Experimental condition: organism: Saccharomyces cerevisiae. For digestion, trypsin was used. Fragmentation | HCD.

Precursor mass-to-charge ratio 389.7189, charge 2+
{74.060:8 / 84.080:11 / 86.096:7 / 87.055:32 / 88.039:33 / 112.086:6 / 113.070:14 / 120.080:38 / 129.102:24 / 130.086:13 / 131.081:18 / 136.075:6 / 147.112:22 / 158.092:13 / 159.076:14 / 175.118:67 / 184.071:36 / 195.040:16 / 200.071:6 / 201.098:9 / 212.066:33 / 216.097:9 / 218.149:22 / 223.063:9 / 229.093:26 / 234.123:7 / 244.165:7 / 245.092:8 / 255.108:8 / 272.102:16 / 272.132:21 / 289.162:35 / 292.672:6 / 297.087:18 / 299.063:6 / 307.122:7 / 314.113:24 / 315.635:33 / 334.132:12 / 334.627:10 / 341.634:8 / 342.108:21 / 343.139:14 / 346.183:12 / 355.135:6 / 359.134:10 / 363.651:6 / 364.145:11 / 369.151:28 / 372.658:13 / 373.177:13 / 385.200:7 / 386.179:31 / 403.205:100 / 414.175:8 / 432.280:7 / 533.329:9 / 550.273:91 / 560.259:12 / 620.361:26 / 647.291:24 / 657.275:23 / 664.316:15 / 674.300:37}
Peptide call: GTSTTIAK
Assignment confidence: good
Monoisotopic mass: 777.4232 Da
Precursor mass error: +0.0 ppm
Share of listed intensity explained: 15%
Assignments: 147.11 y1 +K, 218.15 y2 +A, 432.28 y4 +TI, 533.33 y5 +T, 620.36 y6 +S, 159.08 b2 +GT, 129.10 y1-H2O, 130.09 y1-NH3, 131.08 a2, 74.06 immonium T, 84.08 immonium K-NH3, 86.10 immonium L/I